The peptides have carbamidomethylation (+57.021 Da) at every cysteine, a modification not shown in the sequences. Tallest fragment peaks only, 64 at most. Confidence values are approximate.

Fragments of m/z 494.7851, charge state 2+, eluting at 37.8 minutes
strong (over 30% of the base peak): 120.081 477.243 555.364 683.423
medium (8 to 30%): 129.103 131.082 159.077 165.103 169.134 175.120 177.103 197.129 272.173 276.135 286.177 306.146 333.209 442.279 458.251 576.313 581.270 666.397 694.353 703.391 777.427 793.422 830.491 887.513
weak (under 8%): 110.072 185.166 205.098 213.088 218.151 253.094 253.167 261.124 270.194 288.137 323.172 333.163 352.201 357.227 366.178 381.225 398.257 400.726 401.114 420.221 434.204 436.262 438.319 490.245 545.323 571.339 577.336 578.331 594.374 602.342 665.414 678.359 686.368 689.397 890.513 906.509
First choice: TGFQLRPVA
Confidence: 0.99
Modifications: none | Chemical formula: C45H73N13O12 | Monoisotopic mass: 987.5502 Da | Error: +5.5 ppm | Bonds covered: 7 of 8 | Protein match: Tyrosine 3-monooxygenase (TH, P07101) | Protein positions: 314-322 | Taxon: Homo sapiens | Precursor neutral mass: 987.556 Da
Peak labels:
  120.081 imm F
  683.423 y6
  555.364 y5
  442.279 y4
  830.491 y7
  666.397 y6-NH3
  887.513 y8
  159.077 b2
  703.391 b6
  276.135 internal-FQ
  286.177 y3
  197.129 internal-PV
  177.103 internal-GF-CO
  169.134 internal-PV-CO
  131.082 a2
  306.146 b3
  270.194 internal-LR
  288.137 b3-H2O
  545.323 internal-FQLR
  686.368 b6-NH3
  352.201 b6++
  434.204 b4
  400.726 b7++
  205.098 internal-GF

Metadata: Source organism: Homo sapiens. Fragmentation method: HCD.